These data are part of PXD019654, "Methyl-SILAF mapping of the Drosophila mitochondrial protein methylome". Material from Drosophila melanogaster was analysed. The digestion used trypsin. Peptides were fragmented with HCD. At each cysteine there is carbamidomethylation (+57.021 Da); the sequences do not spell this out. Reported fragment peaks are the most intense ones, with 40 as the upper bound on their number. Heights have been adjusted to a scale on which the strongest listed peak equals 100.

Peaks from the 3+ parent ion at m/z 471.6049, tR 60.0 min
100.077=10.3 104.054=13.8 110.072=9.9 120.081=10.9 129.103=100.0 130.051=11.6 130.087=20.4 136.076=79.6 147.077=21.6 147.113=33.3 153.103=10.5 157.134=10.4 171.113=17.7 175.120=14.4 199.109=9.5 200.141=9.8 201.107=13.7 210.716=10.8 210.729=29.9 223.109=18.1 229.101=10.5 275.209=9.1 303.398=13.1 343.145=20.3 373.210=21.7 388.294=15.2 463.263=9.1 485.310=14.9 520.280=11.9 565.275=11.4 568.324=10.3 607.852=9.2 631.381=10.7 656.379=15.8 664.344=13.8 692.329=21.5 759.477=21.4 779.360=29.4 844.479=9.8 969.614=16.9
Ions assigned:
* 129.103 = y1-H2O
* 147.113 = y1
* 759.477 = y6
* 130.087 = y1-NH3
* 343.145 = int PMN
* 171.113 = a2
* 969.614 = y8
* 656.379 = y11++
* 388.294 = y3
* 485.310 = y8++
* 104.054 = Imm-M
* 631.381 = y5
* 199.109 = b2
* 607.852 = y10++
* 275.209 = y2
Candidate: TPMNPIKQDIKK
Match confidence: very high
Could also be: none in contention
Modifications: none | Elemental formula: C62H109N17O18S | Calculated monoisotopic mass: 1411.7857 Da | Explained intensity: 44% | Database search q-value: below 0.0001